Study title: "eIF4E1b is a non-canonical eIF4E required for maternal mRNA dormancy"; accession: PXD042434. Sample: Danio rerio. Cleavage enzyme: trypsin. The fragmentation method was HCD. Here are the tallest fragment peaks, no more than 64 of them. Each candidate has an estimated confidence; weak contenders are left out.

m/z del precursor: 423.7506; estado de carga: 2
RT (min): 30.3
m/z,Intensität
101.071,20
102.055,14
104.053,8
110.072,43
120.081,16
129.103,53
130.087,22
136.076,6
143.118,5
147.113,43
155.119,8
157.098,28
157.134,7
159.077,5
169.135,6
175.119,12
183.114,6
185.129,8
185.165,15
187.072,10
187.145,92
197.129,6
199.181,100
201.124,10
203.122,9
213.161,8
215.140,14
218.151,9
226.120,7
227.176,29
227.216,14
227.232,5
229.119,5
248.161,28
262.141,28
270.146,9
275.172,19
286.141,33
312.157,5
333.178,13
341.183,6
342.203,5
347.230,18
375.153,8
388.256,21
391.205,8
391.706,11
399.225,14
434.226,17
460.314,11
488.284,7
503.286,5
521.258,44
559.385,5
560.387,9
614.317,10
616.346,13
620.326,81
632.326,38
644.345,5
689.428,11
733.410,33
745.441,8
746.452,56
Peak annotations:
| m/z | ion |
|---|---|
| 147.11 | y1 |
| 262.14 | y2 |
| 333.18 | y3 |
| 434.23 | y4 |
| 521.26 | y5 |
| 620.33 | y6 |
| 733.41 | y7 |
| 227.18 | b2 |
| 129.10 | y1-H2O |
| 130.09 | y1-NH3 |
| 199.18 | a2 |
| 375.15 | int(STAD) |
Best match: LLVSTADK
How sure: 99%
Error: +1.0 ppm
Cleavages seen: 7 of 7
Protein match: Eukaryotic translation initiation factor 4 gamma 3 isoform X1 (eif4g3b, A0AC58IL91)
Protein positions: 1330-1337
Organism: Danio rerio
Neutral mass: 845.487 Da
Order not shown by the fragments: none